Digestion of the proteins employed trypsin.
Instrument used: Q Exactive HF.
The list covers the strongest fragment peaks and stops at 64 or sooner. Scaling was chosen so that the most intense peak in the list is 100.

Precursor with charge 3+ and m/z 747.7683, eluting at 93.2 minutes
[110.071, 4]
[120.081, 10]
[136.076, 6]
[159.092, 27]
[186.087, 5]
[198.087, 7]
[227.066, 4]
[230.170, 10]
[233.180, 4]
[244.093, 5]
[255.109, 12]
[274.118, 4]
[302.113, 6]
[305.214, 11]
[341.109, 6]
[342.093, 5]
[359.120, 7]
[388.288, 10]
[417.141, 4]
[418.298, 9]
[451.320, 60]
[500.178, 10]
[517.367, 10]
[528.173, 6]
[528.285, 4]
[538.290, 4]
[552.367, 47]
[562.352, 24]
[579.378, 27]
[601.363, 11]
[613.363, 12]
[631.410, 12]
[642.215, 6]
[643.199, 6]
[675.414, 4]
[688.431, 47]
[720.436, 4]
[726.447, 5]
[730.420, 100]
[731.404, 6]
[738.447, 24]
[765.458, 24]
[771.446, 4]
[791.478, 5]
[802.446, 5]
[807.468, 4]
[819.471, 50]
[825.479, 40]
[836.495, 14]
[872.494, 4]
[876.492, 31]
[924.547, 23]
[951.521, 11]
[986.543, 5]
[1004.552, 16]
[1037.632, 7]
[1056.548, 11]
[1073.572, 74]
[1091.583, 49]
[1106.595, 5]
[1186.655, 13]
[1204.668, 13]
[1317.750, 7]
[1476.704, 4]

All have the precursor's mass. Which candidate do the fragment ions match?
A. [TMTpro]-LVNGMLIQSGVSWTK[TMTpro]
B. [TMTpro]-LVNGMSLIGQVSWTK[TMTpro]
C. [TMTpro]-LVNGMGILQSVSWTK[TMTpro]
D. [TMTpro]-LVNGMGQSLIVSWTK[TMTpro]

Answer: D

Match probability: 99%
Fragment annotation: immonium W at 159.092, int GQ at 186.087, int SW at 274.118, tag ion at 305.214, b1 at 418.298, y1 at 451.320, b2 at 517.367, y2 at 552.367, b3 at 631.410, b4 at 688.431, y3-H2O at 720.436, y3 at 738.447, a5 at 791.478, b5-NH3 at 802.446, y4-H2O at 807.468, b5 at 819.471, y4 at 825.479, b6 at 876.492, y5 at 924.547, b7-H2O at 986.543, b7 at 1004.552, y6 at 1037.632, b8-H2O at 1073.572, b8 at 1091.583, b9-H2O at 1186.655, b9 at 1204.668, b10 at 1317.750